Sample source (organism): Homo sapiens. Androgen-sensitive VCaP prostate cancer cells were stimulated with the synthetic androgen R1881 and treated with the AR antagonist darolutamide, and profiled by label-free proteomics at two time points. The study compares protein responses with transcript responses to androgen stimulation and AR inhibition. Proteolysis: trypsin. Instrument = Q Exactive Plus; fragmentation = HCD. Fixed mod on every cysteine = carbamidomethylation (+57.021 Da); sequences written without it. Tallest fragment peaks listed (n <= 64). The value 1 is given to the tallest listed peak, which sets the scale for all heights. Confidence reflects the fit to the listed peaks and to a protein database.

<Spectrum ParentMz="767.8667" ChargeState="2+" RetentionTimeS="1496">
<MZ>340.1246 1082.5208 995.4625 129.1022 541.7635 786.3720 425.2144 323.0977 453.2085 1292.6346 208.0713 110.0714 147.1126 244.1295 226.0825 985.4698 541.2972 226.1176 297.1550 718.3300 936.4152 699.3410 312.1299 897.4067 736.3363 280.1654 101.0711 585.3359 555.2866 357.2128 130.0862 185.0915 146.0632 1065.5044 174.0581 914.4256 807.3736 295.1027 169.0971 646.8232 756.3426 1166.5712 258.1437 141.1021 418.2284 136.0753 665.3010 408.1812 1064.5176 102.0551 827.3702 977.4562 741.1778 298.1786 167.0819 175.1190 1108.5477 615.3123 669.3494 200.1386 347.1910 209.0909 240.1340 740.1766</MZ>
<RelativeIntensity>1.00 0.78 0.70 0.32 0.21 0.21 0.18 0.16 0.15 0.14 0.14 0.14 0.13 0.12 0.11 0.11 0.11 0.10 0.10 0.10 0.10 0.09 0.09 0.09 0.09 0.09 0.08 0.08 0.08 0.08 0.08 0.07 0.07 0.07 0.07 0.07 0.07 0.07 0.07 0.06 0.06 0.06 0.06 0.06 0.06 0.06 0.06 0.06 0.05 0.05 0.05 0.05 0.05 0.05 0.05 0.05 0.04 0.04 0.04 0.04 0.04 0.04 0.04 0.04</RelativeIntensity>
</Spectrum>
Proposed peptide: (pyro)-QNNLPAQSGSHAAEK, 99%
Formula: C63H99N21O24
Calculated mass: 1533.7172 Da
Matched intensity: 61%
Bonds covered: 11 of 14
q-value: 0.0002
Source protein: Ankyrin repeat domain-containing protein 27 (ANKRD27, Q96NW4)
Position in protein: 983-997
Observed mass: 1533.719 Da
Peak annotations: Q immonium 101.0711; E immonium 102.0551; H immonium 110.0714; y1-H2O 129.1022; y1-NH3 130.0862; internal-PA-CO 141.1021; y1 147.1126; internal-PA 169.0971; b2-H2O 208.0713; b2 226.0825; y2-H2O 258.1437; internal-PAQ 297.1550; a3 312.1299; b3-NH3 323.0977; b3 340.1246; y3 347.1910; y4 418.2284; a4 425.2144; b4 453.2085; y11(2+) 541.7635; y5 555.2866; y7 699.3410; y8 786.3720; y9-NH3 897.4067; y9 914.4256; y10 985.4698; y11-H2O 1064.5176; y11 1082.5208